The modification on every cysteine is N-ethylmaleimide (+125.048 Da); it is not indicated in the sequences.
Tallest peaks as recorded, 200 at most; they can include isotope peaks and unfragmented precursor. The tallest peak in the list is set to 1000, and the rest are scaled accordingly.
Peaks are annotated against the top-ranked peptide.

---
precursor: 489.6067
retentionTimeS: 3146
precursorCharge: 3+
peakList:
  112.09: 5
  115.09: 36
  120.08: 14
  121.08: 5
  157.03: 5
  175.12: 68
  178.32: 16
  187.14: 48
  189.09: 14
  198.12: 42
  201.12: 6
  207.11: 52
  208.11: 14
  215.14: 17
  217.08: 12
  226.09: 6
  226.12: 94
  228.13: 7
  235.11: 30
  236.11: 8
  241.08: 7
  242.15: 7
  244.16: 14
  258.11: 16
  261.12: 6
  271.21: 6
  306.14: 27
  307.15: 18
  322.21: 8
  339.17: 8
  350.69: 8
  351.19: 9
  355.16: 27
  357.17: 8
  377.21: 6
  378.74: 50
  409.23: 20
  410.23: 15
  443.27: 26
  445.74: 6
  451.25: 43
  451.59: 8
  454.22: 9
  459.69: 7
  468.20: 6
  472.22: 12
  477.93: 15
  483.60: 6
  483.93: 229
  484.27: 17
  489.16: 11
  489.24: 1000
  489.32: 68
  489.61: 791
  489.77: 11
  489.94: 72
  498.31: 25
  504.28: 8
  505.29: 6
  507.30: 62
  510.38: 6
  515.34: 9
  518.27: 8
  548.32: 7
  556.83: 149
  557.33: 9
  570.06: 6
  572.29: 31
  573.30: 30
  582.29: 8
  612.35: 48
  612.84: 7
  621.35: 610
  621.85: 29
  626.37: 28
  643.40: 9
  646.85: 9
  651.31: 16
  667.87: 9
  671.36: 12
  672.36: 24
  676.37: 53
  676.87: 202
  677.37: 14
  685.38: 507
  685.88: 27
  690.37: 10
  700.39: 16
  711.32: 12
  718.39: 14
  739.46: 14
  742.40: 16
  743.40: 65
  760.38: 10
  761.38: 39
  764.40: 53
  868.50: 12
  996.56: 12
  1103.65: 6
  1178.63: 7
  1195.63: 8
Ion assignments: 112.09 -> immonium R-NH3, 175.12 -> y1, 198.12 -> a2, 226.12 -> b2, 228.13 -> int(VQ), 242.15 -> int(LQ), 258.11 -> int(QE), 322.21 -> y5++, 355.16 -> b3, 378.74 -> y6++, 443.27 -> y7++, 454.22 -> b4, 483.60 -> precursor-H2O+++, 483.93 -> precursor-NH3+++, 484.27 -> precursor-NH3+++ M+1, 489.61 -> precursor+++, 489.94 -> precursor+++ M+1, 498.31 -> y4-NH3, 507.30 -> y8++, 515.34 -> y4, 548.32 -> y9-NH3++, 556.83 -> y9++, 557.33 -> y9++ M+1, 582.29 -> b5, 612.35 -> y10-H2O++, 621.35 -> y10++, 621.85 -> y10++ M+1, 626.37 -> y5-NH3, 643.40 -> y5, 646.85 -> b11++, 676.37 -> y11-H2O++, 676.87 -> y11-NH3++, 677.37 -> y11-NH3++ M+1, 685.38 -> y11++, 685.88 -> y11++ M+1, 739.46 -> y6-NH3, 868.50 -> y7-NH3, 996.56 -> y8-NH3
Potential peptides:
  PQEVQELQALRR - secure, 99%
Formula: C62H107N21O20
Error: -1.3 ppm
Share of listed intensity explained: 62%
Bonds covered: 9 of 11
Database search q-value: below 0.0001
Termini: one end was not made by the enzyme

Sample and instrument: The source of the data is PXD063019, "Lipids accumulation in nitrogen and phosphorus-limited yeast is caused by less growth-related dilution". Species in the dataset: Yarrowia lipolytica and Rhodotorula toruloides. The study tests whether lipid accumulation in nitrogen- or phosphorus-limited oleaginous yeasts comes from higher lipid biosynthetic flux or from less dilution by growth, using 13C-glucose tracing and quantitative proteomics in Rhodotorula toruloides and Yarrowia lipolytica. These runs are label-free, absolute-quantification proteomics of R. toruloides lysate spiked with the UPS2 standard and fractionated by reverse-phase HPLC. Sample details: strain: IFO0880; material: cells; method: label-free data-dependent acquisition, Orbitrap Fusion Lumos. Digestion protease: trypsin. The fragments were produced by HCD.